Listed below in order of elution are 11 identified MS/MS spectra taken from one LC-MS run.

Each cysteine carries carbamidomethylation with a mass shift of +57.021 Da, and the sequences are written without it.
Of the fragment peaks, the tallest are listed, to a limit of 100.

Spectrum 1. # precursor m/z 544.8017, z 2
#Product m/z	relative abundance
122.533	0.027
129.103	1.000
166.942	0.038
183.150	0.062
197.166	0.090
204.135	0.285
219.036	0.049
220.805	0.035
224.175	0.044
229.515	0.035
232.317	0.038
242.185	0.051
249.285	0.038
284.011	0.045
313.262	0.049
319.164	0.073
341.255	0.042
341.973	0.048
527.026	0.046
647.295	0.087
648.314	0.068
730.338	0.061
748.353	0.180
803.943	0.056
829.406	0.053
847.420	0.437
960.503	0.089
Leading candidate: KIVTAQEN(+0.98)GK, 98%
Elemental formula: C46H81N13O17 | Theoretical neutral mass: 1087.5873 Da | Precursor error: +1.4 ppm | From protein: WD repeat-containing protein 44 (WDR44, Q5JSH3)
Ion assignments: 129.103 is y1-18; 204.135 is y2; 224.175 is b2-18; 242.185 is b2; 313.262 is a3; 319.164 is y3; 341.255 is b3; 647.295 is y6; 730.338 is y7-18; 748.353 is y7; 829.406 is y8-18; 847.420 is y8; 960.503 is y9

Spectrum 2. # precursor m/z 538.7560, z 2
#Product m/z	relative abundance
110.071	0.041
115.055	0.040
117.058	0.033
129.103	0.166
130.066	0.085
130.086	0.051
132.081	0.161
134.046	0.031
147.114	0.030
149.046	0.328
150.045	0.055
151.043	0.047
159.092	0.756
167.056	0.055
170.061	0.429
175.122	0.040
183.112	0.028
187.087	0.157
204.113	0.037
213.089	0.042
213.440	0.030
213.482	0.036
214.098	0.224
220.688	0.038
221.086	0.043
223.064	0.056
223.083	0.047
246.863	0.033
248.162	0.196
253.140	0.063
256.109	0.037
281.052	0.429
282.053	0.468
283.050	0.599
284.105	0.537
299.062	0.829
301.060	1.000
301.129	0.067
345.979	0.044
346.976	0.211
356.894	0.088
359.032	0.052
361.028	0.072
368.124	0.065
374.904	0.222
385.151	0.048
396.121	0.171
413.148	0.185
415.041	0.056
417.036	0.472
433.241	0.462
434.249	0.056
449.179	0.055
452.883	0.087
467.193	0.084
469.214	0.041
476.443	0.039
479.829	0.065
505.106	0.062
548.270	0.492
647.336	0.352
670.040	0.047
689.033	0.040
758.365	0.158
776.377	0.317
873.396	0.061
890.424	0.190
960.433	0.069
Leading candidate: WNEVDGQTK, 99%
Elemental formula: C46H69N13O17 | Theoretical neutral mass: 1075.4934 Da | Precursor error: +3.7 ppm | From protein: WD repeat-containing protein 44 (WDR44, Q5JSH3)
Ion assignments: 129.103 is y1-18; 130.086 is y1-17; 147.114 is y1; 159.092 is W immonium; 248.162 is y2; 284.105 is b2-17; 301.129 is b2; 413.148 is b3-17; 433.241 is y4; 548.270 is y5; 647.336 is y6; 758.365 is y7-18; 776.377 is y7; 873.396 is y8-17; 890.424 is y8

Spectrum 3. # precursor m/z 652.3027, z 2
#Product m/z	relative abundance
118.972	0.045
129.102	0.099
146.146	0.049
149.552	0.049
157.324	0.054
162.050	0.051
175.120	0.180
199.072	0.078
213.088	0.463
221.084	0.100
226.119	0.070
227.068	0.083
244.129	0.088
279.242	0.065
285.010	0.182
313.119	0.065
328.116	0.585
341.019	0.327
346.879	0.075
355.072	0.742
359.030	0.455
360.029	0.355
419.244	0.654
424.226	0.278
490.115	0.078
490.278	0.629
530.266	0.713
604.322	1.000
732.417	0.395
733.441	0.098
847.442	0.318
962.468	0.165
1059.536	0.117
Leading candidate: EDPDDKNAPFR, 99%
Elemental formula: C55H82N16O21 | Theoretical neutral mass: 1302.5840 Da | Precursor error: +5.2 ppm | From protein: WD repeat-containing protein 44 (WDR44, Q5JSH3)
Ion assignments: 175.120 is y1; 213.088 is DP internal; 227.068 is b2-18; 244.129 is DK internal; 328.116 is DPD internal; 419.244 is y3; 424.226 is y7^2; 490.278 is y4; 530.266 is y9^2; 604.322 is y5; 732.417 is y6; 847.442 is y7; 962.468 is y8

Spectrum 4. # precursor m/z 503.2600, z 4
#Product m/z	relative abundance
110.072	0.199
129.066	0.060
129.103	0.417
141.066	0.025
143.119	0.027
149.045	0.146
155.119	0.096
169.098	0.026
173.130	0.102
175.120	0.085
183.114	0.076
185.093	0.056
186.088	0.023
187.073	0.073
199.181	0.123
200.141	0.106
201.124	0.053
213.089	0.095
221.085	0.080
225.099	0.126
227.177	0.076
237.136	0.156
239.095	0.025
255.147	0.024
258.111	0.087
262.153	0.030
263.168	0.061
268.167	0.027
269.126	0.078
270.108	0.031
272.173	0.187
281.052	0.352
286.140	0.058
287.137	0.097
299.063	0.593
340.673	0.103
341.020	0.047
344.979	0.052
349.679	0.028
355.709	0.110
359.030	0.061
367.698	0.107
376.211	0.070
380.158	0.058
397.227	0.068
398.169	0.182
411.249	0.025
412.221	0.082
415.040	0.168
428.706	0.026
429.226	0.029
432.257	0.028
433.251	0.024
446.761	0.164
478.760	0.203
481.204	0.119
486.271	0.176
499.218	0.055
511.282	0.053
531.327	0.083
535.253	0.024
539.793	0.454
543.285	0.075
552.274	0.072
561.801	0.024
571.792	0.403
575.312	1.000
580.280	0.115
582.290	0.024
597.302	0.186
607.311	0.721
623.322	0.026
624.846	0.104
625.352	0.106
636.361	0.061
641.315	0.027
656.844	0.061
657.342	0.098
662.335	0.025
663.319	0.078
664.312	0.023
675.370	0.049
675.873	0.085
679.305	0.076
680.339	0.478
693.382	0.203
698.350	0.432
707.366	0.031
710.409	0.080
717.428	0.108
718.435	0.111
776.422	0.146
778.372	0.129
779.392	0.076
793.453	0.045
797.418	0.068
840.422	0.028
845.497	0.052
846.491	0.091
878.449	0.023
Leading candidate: KAPDGQTVAGEVM(+15.99)GPQRPR, 99%
Elemental formula: C83H140N28O28S | Theoretical neutral mass: 2009.0113 Da | Precursor error: -0.2 ppm | From protein: WD repeat-containing protein 44 (WDR44, Q5JSH3)
Ion assignments: 175.120 is y1; 183.114 is b2-17; 200.141 is b2; 255.147 is y2-17; 258.111 is AGE internal; 269.126 is GQT-18 internal; 270.108 is PDG internal; 272.173 is y2; 286.140 is GEV internal; 287.137 is GQT internal; 340.673 is b7-18^2; 349.679 is b7^2; 355.709 is y6^2; 397.227 is y7-64^2; 398.169 is PDGQ internal; 411.249 is y3-17; 412.221 is b4; 429.226 is y7^2; 446.761 is y8-64^2; 478.760 is y8^2; 499.218 is PDGQT internal; 511.282 is y9-64^2; 539.793 is y10-64^2; 543.285 is y9^2; 571.792 is y10^2; 575.312 is y11-64^2; 597.302 is b6; 607.311 is y11^2; 624.846 is y12-64^2; 625.352 is y12-64^2 iso1; 636.361 is y5-17; 656.844 is y12^2; 657.342 is y12^2 iso1; 675.370 is y13-64^2; 680.339 is b7-18; 693.382 is y6-17; 698.350 is b7; 707.366 is y13^2; 710.409 is y6; 797.418 is b8; 840.422 is y7-17

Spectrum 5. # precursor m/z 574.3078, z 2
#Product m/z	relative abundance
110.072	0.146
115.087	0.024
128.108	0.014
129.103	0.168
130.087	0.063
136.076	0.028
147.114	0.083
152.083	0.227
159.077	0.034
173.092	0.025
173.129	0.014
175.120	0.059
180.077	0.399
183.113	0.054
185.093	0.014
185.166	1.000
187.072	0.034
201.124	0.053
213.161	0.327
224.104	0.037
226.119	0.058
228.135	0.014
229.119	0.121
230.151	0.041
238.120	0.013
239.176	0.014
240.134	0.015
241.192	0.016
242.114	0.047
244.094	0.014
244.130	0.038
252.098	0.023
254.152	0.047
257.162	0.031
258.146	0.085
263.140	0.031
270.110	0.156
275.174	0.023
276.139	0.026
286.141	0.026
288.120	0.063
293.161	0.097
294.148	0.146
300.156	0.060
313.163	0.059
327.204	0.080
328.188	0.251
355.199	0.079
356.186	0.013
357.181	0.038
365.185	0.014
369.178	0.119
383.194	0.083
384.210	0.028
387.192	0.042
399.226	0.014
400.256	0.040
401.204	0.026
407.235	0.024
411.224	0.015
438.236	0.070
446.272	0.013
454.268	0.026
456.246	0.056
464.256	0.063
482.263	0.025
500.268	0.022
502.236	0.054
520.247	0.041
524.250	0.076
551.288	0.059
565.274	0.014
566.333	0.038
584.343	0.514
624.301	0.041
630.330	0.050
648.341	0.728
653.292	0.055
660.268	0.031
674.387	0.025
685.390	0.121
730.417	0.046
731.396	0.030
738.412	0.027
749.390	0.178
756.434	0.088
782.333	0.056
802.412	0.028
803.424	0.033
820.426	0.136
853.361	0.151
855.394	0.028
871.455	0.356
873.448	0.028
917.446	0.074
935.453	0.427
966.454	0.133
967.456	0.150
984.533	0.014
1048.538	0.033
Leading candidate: VLDATPSGIM(+15.99)K, 99%
Elemental formula: C49H86N12O17S | Theoretical neutral mass: 1146.5955 Da | Precursor error: +4.9 ppm | From protein: WD repeat-containing protein 44 (WDR44, Q5JSH3)
Ion assignments: 129.103 is y1-18; 130.087 is y1-17; 147.114 is y1; 159.077 is DA-28 internal; 173.092 is AT internal; 185.093 is PS internal; 185.166 is a2; 187.072 is DA internal; 201.124 is LD-28 internal; 213.161 is b2; 224.104 is PSG-18 internal; 229.119 is LD internal; 230.151 is y2-64; 240.134 is SGI-18 internal; 242.114 is PSG internal; 258.146 is SGI internal; 270.110 is DAT-18 internal; 276.139 is y2-18; 286.141 is TPS internal; 288.120 is DAT internal; 294.148 is y2; 300.156 is LDA internal; 328.188 is b3; 355.199 is PSGI internal; 357.181 is ATPS internal; 399.226 is b4; 400.256 is y4-64; 401.204 is LDAT internal; 407.235 is y3; 464.256 is y4; 482.263 is b5-18; 502.236 is PSGIM(+15.99) internal; 551.288 is y5; 584.343 is y6-64; 630.330 is y6-18; 648.341 is y6; 685.390 is y7-64; 749.390 is y7; 802.412 is y8-18; 820.426 is y8; 871.455 is y9-64; 917.446 is y9-18; 935.453 is y9; 1048.538 is y10

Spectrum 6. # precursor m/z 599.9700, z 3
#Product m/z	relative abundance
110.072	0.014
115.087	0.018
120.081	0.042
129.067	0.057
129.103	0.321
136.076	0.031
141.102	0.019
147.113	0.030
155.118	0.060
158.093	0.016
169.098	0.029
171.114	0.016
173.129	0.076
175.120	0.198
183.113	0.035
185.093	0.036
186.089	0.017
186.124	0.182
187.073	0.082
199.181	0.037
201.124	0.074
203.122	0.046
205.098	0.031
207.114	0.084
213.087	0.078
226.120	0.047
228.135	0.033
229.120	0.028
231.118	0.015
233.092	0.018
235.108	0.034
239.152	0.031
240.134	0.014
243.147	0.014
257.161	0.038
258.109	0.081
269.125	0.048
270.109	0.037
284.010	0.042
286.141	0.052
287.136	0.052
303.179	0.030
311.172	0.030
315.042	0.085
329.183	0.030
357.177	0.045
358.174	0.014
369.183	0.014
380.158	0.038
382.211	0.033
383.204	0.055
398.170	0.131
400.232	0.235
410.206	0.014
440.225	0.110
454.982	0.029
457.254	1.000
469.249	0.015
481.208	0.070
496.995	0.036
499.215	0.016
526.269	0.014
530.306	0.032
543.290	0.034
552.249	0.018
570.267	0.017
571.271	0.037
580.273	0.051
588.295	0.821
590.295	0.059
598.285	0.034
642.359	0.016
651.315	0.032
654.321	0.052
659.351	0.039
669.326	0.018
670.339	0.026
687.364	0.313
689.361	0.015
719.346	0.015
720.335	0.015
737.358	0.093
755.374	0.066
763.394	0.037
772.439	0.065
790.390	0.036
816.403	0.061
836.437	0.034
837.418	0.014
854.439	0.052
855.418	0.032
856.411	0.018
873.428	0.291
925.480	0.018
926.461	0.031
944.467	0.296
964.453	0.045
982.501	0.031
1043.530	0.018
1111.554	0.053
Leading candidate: GKAPDGQTVAGEVMGPQR, 99%
Elemental formula: C74H124N24O26S | Theoretical neutral mass: 1796.8839 Da | Precursor error: +2.4 ppm | From protein: WD repeat-containing protein 44 (WDR44, Q5JSH3)
Ion assignments: 129.067 is AG internal; 158.093 is y1-17; 169.098 is b2-17; 171.114 is VA internal; 173.129 is TV-28 internal; 175.120 is y1; 183.113 is TV-18 internal; 185.093 is PD-28 internal; 186.089 is GQ internal; 186.124 is b2; 187.073 is GE internal; 201.124 is TV internal; 203.122 is VM-28 internal; 213.087 is PD internal; 226.120 is b5-18^2; 228.135 is VAG internal; 229.120 is EV internal; 231.118 is VM internal; 239.152 is b3-18; 240.134 is b3-17; 257.161 is b3; 258.109 is AGE internal; 269.125 is GQT-18 internal; 270.109 is PDG internal; 286.141 is y5-17^2; 287.136 is GQT internal; 303.179 is y2; 311.172 is QTV-18 internal; 329.183 is QTV internal; 357.177 is VAGE internal; 369.183 is b8-18^2; 383.204 is y3-17; 398.170 is PDGQ internal; 400.232 is y3; 440.225 is y4-17; 457.254 is y4; 499.215 is PDGQT internal; 526.269 is b6; 571.271 is y5-17; 588.295 is y5; 598.285 is PDGQTV internal; 654.321 is b7; 670.339 is y6-17; 687.364 is y6; 737.358 is b8-18; 755.374 is b8; 816.403 is y7; 836.437 is b9-18; 837.418 is b9-17; 854.439 is b9; 855.418 is y8-18; 856.411 is y8-17; 873.428 is y8; 925.480 is b10; 926.461 is y9-18; 944.467 is y9; 982.501 is b11; 1043.530 is y10; 1111.554 is b12

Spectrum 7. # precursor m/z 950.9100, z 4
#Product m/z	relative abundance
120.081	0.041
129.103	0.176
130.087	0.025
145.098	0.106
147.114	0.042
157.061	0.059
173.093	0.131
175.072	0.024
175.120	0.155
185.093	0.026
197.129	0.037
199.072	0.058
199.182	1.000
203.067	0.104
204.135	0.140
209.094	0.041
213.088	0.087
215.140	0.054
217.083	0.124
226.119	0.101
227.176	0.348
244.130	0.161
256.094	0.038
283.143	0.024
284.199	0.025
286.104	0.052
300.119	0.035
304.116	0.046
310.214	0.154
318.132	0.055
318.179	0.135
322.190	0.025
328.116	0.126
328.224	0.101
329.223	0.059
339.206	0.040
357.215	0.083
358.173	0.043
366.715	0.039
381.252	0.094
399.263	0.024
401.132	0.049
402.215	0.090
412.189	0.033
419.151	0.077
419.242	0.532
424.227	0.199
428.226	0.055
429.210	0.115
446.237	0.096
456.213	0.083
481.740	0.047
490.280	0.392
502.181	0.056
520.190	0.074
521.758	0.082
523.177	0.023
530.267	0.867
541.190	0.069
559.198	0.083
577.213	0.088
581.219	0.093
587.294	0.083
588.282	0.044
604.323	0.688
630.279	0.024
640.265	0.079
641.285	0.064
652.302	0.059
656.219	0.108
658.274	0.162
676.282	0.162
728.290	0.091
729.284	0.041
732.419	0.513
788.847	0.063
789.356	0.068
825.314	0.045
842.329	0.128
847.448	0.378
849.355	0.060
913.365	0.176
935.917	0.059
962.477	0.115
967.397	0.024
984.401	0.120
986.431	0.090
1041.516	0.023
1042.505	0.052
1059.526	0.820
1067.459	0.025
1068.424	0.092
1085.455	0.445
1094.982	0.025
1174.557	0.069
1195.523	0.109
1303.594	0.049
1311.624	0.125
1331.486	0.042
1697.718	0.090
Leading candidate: SPSPSQESLSSSKSDTDTGVCSGTDEDPDDKNAPFR, 90%
Elemental formula: C152H238N44O68S | Theoretical neutral mass: 3799.6239 Da | Precursor error: -3.4 ppm | From protein: WD repeat-containing protein 44 (WDR44, Q5JSH3)
Ion assignments: 120.081 is F immonium; 157.061 is SS-18 internal; 175.072 is SS internal; 175.120 is y1; 185.093 is b2; 199.072 is ES-18 internal; 203.067 is SD internal; 213.088 is DP internal; 217.083 is ES internal; 244.130 is a3; 283.143 is NAP internal; 286.104 is SDT-18 internal; 300.119 is TDT-18 internal; 304.116 is SDT internal; 318.132 is TDT internal; 322.190 is y2; 328.116 is DPD internal; 358.173 is DKN internal; 366.715 is y6^2; 402.215 is y3-17; 419.242 is y3; 424.227 is y7^2; 429.210 is DKNA internal; 456.213 is b5; 481.740 is y8^2; 490.280 is y4; 521.758 is y9-17^2; 530.267 is y9^2; 587.294 is y5-17; 604.323 is y5; 652.302 is y11^2; 732.419 is y6; 788.847 is y14^2; 789.356 is y14^2 iso1; 847.448 is y7; 962.477 is y8; 1041.516 is y9-18; 1042.505 is y9-17; 1059.526 is y9; 1174.557 is y10; 1303.594 is y11

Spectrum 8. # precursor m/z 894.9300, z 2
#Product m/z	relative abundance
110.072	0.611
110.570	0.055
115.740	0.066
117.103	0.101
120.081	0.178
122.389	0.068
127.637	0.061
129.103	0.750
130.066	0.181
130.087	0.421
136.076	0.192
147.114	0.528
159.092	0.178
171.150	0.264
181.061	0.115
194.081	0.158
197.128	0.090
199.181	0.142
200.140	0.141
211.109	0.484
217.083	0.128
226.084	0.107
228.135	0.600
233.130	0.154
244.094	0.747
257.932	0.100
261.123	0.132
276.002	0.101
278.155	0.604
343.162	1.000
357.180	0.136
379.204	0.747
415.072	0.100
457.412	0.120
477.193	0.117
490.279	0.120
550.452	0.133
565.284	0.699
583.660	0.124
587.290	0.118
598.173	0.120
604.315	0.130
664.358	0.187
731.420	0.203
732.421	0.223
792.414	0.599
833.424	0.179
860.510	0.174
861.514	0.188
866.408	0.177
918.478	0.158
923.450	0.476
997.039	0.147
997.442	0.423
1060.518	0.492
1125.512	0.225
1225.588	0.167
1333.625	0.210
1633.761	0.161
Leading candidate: VQDLSGEHMGAVWTMK, 99%
Elemental formula: C77H121N21O24S2 | Theoretical neutral mass: 1787.8335 Da | Precursor error: +6.7 ppm | From protein: WD repeat-containing protein 44 (WDR44, Q5JSH3)
Ion assignments: 110.072 is H immonium; 129.103 is y1-18; 130.087 is y1-17; 147.114 is y1; 159.092 is W immonium; 200.140 is a2; 211.109 is b2-17; 228.135 is b2; 244.094 is QD internal; 261.123 is y2-17; 278.155 is y2; 343.162 is b3; 357.180 is QDL internal; 379.204 is y3; 565.284 is y4; 664.358 is y5; 792.414 is y7; 866.408 is b8; 923.450 is y8; 997.442 is b9; 1060.518 is y9; 1125.512 is b11; 1333.625 is y12

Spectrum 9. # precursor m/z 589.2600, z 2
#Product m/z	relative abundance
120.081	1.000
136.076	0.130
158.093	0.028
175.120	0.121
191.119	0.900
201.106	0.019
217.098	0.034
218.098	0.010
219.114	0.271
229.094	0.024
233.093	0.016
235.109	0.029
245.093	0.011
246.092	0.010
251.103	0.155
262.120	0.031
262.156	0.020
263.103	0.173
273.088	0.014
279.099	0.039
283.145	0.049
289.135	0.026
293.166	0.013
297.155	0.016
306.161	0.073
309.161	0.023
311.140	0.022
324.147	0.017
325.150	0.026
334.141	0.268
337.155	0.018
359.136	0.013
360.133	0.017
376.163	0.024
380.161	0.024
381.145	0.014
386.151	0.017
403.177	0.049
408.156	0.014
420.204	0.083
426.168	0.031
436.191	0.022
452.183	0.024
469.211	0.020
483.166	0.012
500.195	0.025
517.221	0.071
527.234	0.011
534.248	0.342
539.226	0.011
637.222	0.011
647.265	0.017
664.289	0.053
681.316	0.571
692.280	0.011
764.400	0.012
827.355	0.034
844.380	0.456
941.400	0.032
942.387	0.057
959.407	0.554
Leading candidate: AFDYFNNMR, 99%
Elemental formula: C53H72N14O15S | Theoretical neutral mass: 1176.5022 Da | Precursor error: +2.7 ppm | From protein: WD repeat-containing protein 44 (WDR44, Q5JSH3)
Ion assignments: 120.081 is F immonium; 136.076 is Y immonium; 158.093 is y1-17; 175.120 is y1; 191.119 is a2; 218.098 is NM-28 internal; 219.114 is b2; 229.094 is NN internal; 235.109 is FD-28 internal; 246.092 is NM internal; 251.103 is DY-28 internal; 262.120 is FN internal; 263.103 is FD internal; 279.099 is DY internal; 283.145 is YF-28 internal; 289.135 is y2-17; 306.161 is y2; 311.140 is YF internal; 334.141 is b3; 360.133 is NNM internal; 376.163 is FNN internal; 403.177 is y3-17; 420.204 is y3; 426.168 is FDY internal; 517.221 is y4-17; 534.248 is y4; 539.226 is YFNN internal; 664.289 is y5-17; 681.316 is y5; 827.355 is y6-17; 844.380 is y6; 941.400 is y7-18; 942.387 is y7-17; 959.407 is y7

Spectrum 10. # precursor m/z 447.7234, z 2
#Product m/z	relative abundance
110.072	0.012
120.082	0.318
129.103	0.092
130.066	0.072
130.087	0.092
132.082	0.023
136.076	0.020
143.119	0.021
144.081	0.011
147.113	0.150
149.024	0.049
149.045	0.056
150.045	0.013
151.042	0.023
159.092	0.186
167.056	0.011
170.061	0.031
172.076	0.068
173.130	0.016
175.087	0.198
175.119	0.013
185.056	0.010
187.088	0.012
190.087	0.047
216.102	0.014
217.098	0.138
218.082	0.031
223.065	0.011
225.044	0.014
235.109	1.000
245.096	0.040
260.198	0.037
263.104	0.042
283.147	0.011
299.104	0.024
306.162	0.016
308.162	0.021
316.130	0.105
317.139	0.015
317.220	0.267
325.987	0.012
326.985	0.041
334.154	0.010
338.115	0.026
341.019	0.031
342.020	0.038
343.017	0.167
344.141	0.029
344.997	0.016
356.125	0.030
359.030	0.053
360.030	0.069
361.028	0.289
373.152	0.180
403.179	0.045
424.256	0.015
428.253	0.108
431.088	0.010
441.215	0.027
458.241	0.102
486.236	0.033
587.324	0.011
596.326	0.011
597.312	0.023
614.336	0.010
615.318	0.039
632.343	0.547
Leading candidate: DFWEGIK, 90%
Elemental formula: C43H59N9O12 | Theoretical neutral mass: 893.4283 Da | Precursor error: +4.4 ppm | From protein: WD repeat-containing protein 44 (WDR44, Q5JSH3)
Ion assignments: 120.082 is F immonium; 129.103 is y1-18; 130.087 is y1-17; 147.113 is y1; 159.092 is W immonium; 235.109 is a2; 245.096 is b2-18; 260.198 is y2; 263.104 is b2; 306.162 is FW-28 internal; 308.162 is y5-17^2; 316.130 is WE internal; 317.220 is y3; 334.154 is FW internal; 373.152 is WEG internal; 428.253 is y4-18; 486.236 is WEGI internal; 614.336 is y5-18; 615.318 is y5-17; 632.343 is y5

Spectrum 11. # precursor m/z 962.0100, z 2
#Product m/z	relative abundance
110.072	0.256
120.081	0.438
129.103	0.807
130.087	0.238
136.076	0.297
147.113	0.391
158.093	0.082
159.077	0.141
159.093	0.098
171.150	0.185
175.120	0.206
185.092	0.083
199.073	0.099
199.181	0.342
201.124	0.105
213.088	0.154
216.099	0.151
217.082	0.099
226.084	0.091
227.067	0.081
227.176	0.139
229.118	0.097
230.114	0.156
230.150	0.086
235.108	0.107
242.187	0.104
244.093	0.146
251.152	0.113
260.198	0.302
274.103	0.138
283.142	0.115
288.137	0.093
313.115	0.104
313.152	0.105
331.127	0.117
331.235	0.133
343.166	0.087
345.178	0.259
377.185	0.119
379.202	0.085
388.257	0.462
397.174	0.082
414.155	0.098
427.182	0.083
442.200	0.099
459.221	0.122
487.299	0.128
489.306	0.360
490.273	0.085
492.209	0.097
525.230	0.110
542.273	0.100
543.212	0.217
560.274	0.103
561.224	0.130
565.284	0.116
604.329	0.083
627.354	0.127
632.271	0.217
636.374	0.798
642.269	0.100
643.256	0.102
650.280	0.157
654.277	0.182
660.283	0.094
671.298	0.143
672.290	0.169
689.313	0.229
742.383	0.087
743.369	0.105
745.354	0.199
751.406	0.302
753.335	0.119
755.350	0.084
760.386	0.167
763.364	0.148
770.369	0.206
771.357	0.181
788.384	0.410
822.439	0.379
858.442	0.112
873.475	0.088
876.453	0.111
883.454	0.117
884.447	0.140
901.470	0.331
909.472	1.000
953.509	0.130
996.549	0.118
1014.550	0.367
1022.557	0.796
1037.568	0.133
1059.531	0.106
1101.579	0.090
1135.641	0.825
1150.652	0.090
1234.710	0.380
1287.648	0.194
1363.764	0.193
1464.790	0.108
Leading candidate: KTDNTEVLLSADFTGAIK, 99%
Elemental formula: C84H139N21O30 | Theoretical neutral mass: 1921.9997 Da | Precursor error: +3.0 ppm | From protein: WD repeat-containing protein 44 (WDR44, Q5JSH3)
Ion assignments: 120.081 is F immonium; 129.103 is y1-18; 130.087 is y1-17; 147.113 is y1; 159.077 is SA internal; 199.073 is TD-18 internal; 199.181 is LL-28 internal; 201.124 is LS internal; 216.099 is NT internal; 217.082 is TD internal; 227.176 is LL internal; 229.118 is EV internal; 230.114 is TGA internal; 230.150 is b2; 242.187 is y2-18; 260.198 is y2; 274.103 is SAD internal; 313.115 is TDN-18 internal; 331.127 is TDN internal; 331.235 is y3; 345.178 is b3; 377.185 is FTGA internal; 388.257 is y4; 442.200 is b4-17; 459.221 is b4; 489.306 is y5; 560.274 is b5; 636.374 is y6; 671.298 is b6-18; 672.290 is b6-17; 689.313 is b6; 751.406 is y7; 760.386 is a7; 770.369 is b7-18; 771.357 is b7-17; 788.384 is b7; 822.439 is y8; 873.475 is a8; 883.454 is b8-18; 884.447 is b8-17; 901.470 is b8; 909.472 is y9; 996.549 is b9-18; 1014.550 is b9; 1022.557 is y10; 1101.579 is b10; 1135.641 is y11; 1234.710 is y12; 1287.648 is b12; 1363.764 is y13; 1464.790 is y14

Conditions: The material is from Homo sapiens. Fragment ions were generated by HCD.